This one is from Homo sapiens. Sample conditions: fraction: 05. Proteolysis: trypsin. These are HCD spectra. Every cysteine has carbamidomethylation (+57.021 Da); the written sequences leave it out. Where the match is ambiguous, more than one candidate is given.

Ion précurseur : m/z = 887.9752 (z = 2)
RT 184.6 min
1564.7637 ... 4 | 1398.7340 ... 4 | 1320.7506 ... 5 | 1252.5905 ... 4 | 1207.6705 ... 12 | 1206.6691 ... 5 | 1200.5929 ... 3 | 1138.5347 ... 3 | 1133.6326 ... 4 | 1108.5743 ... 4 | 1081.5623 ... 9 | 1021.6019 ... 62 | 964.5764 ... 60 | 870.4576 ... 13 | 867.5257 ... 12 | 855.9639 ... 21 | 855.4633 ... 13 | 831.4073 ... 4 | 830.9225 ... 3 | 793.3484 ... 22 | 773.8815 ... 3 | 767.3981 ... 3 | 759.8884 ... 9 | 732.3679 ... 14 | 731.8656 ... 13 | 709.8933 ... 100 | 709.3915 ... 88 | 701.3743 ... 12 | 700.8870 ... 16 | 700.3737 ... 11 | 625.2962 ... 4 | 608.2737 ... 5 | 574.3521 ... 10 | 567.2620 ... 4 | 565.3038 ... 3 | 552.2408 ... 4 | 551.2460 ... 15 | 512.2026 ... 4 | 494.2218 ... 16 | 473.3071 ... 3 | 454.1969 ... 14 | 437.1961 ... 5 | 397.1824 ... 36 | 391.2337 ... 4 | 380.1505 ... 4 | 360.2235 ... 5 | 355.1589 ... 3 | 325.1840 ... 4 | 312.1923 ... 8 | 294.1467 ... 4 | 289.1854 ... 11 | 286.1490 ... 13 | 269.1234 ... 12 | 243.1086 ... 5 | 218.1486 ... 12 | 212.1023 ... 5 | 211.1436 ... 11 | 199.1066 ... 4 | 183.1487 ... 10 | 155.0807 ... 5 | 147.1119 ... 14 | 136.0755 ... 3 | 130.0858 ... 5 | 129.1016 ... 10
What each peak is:
y1-18: 129.10
y1-17: 130.09
y1: 147.11
PG internal: 155.08
PGG internal: 212.10
y2: 218.15
GGQ internal: 243.11
PGGG internal: 269.12
y3: 289.19
y4: 360.22
PPPV internal: 391.23
PGGGQ internal: 397.18
b4-17: 437.20
y5: 473.31
b5-17: 494.22
b6-17: 551.25
y6: 574.35
b7: 625.30
y16^2: 709.39
y16^2 isotope: 709.89
b9-17: 793.35
y9: 867.53
y10: 964.58
y11: 1021.60
b13: 1200.59
y13: 1206.67
y13 isotope: 1207.67
Sequences that fit: {"QLDPGGGQGPPPVTLAAAK with an M+1 precursor": "85%", "other": "15%"}
Elemental formula: C78H128N22O25 | Calculated monoisotopic mass: 1772.9421 Da | Explained intensity: 67% | Protein: Integrin alpha-3 (ITGA3, P26006) | Protein positions: 876-894 | Neutral mass: 1773.936 Da (M+1 peak)
Another precursor seems to contribute: IPTPLNTSGVQVICM(ox)K, charge 2, m/z 887.47; its peaks: b2 211.14, y2 294.15, b3 312.19, y4 567.26, y11 1252.59, b13 1320.75